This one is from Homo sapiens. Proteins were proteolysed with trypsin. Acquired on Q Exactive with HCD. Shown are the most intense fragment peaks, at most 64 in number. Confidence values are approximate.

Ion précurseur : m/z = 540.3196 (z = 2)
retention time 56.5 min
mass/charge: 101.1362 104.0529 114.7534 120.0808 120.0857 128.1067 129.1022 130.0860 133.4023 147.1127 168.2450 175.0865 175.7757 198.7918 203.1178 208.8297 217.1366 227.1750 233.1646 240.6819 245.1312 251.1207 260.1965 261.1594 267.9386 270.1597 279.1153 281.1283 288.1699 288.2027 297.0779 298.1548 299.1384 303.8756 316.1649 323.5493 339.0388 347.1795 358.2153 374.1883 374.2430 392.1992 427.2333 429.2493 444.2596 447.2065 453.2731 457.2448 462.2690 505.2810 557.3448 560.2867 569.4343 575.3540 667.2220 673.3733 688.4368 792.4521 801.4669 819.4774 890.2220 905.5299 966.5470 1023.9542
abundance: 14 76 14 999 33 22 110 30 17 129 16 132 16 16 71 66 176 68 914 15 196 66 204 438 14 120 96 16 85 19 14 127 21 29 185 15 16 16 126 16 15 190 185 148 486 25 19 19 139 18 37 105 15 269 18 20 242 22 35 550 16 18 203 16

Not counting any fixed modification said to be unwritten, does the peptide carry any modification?
Yes, modified as follows: oxidation on W6.

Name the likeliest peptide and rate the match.
LFMILW[+15.9949]LK, probable

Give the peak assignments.
120.0808 -> F immonium | 233.1646 -> a2 | 819.4774 -> y6 | 444.2596 -> y3-H2O | 261.1594 -> b2 | 575.3540 -> y4 | 688.4368 -> y5 | 260.1965 -> y2 | 966.5470 -> y7 | 245.1312 -> int(MI) | 392.1992 -> b3 | 316.1649 -> int(LW[+15.9949]) | 217.1366 -> int(MI-CO) | 429.2493 -> int(ILW[+15.9949]) | 462.2690 -> y3 | 147.1127 -> y1 | 358.2153 -> int(MIL) | 129.1022 -> y1-H2O | 560.2867 -> int(MILW[+15.9949]) | 279.1153 -> int(FM) | 288.1699 -> int(LW[+15.9949]-CO) | 104.0529 -> M immonium | 227.1750 -> int(IL) | 251.1207 -> int(FM-CO) | 557.3448 -> y4-H2O | 130.0860 -> y1-NH3 | 505.2810 -> b4 | 374.1883 -> b3-H2O

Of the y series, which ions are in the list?
y1, y2, y3, y4, y5, y6 and y7.

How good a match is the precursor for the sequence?
From the calculated m/z, 540.3197, an error of -0.2 ppm follows.

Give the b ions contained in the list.
b2, b3 and b4.

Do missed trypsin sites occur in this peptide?
None present.